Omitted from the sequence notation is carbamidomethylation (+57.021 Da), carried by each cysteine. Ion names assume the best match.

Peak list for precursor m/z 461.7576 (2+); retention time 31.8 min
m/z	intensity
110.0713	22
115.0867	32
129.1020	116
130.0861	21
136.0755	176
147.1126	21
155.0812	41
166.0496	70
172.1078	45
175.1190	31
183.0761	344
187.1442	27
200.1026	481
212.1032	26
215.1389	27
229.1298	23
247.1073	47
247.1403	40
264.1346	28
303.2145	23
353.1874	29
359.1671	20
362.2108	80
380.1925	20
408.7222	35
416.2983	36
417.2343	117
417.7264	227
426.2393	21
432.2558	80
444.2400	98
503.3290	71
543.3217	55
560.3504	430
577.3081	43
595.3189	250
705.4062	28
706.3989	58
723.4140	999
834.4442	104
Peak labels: y1 = 147.1126, y2 = 303.2145, y3 = 416.2983, y4 = 503.3290, y5 = 560.3504, y6 = 723.4140, y6(2+) = 362.2108, y7(2+) = 426.2393, b2 = 200.1026, y1-H2O = 129.1020, y1-NH3 = 130.0861, y5-NH3 = 543.3217, y6-H2O = 705.4062, y7-NH3 = 834.4442, y7-H2O(2+) = 417.2343, y7-NH3(2+) = 417.7264, b2-NH3 = 183.0761, b7-NH3(2+) = 380.1925, a2 = 172.1078, Y immonium = 136.0755
Proposed peptide: AQYGSLRK (99%)
Theoretical neutral mass: 921.5032 Da
Precursor mass error: -2.8 ppm
Matched intensity: 77%
Protein match: Glycinin G2 (GY2, P04405)
Position in protein: 349-356
Residues whose order the peaks leave open: none

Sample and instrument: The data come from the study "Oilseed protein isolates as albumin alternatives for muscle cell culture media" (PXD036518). Conditions of this sample: organism: Glycine max; material: soybean protein isolate; extract: alkaline extraction, acid precipitation, soluble at pH 7.2, ultrafiltration 3 kDa. Digested with trypsin. Recorded with HCD fragmentation (instrument: Orbitrap Exploris 480).